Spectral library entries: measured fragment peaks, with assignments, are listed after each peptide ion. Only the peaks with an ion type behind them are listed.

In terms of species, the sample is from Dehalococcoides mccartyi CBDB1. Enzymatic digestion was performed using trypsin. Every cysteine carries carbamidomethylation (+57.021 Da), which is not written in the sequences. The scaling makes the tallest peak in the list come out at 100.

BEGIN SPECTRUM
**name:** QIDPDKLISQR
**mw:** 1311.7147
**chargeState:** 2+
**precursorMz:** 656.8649
       mz        RA annotation
-----------------------------
 175.1192         4      y(1)
 214.1546        11      a(2)
 242.1499         6      b(2)
 339.1670         9  b(3)-H2O
 390.2105         6      y(3)
 478.7804        19    y(8)²⁺
 503.2940         8      y(4)
 536.2953         9    y(9)²⁺
 616.3819         4      y(5)
 647.8619        60 precursor-H2O²⁺
 648.3559       100 precursor-NH3²⁺
 744.4739         4      y(6)
 956.5543        21      y(8)
1071.5839        27      y(9)
END SPECTRUM
How sure: confident

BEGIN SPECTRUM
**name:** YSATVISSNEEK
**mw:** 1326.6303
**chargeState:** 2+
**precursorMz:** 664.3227
       mz        RA annotation
-----------------------------
 136.0758        26 Y immonium
 147.1123         2      y(1)
 201.1230         5   int. TV
 223.1076        19      a(2)
 233.0921        16  b(2)-H2O
 251.1030        19      b(2)
 276.1548         6      y(2)
 304.1295        18  b(3)-H2O
 373.1356         5  int. NEE
 405.1769        22  b(4)-H2O
 423.1866         8      b(4)
 504.2479        23  b(5)-H2O
 522.2579         8      b(5)
 606.2719        17      y(5)
 655.3134         6 precursor-H2O²⁺
 675.2950         5  y(6)-H2O
 693.3061        54      y(6)
 806.3892       100      y(7)
 905.4572        54      y(8)
1006.5056        33      y(9)
1077.5408        37     y(10)
1164.5734        10     y(11)
END SPECTRUM
How sure: confident

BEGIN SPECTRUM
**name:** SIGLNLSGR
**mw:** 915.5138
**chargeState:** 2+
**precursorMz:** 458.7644
       mz        RA annotation
-----------------------------
 143.1179         3 int. IG-CO
 158.0925         1  y(1)-NH3
 171.1131         1   int. IG
 173.1287        73      a(2)
 175.1192         3      y(1)
 201.1236        11      b(2)
 228.1349         1   int. LN
 232.1406         1      y(2)
 258.1450        11      b(3)
 285.1550         2  int. GLN
 319.1727         8      y(3)
 432.2581         7      y(4)
 529.2744         2  y(5)-NH3
 546.3004        25      y(5)
 659.3851         7      y(6)
 698.3951         1  y(7)-H2O
 699.3794         3  y(7)-NH3
 716.4062       100      y(7)
END SPECTRUM
How sure: confident

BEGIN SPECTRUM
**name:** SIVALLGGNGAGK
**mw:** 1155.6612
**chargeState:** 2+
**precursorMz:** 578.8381
       mz        RA annotation
-----------------------------
 129.1020         7  y(1)-H2O
 143.1178         6 int. VA-CO
 171.1134         3   int. VA
 173.1288        46      a(2)
 201.1239        25      b(2)
 204.1339         7      y(2)
 284.1972         8  int. IVA
 300.1925        37      b(3)
 353.2170        13  b(4)-H2O
 371.2287        35      b(4)
 456.3193        10      a(5)
 466.3038        18  b(5)-H2O
 484.3137        14      b(5)
 503.2578        11      y(6)
 560.2762       100      y(7)
 673.3635        70      y(8)
 786.4482        37      y(9)
 857.4863        48     y(10)
 956.5543        40     y(11)
END SPECTRUM
How sure: confident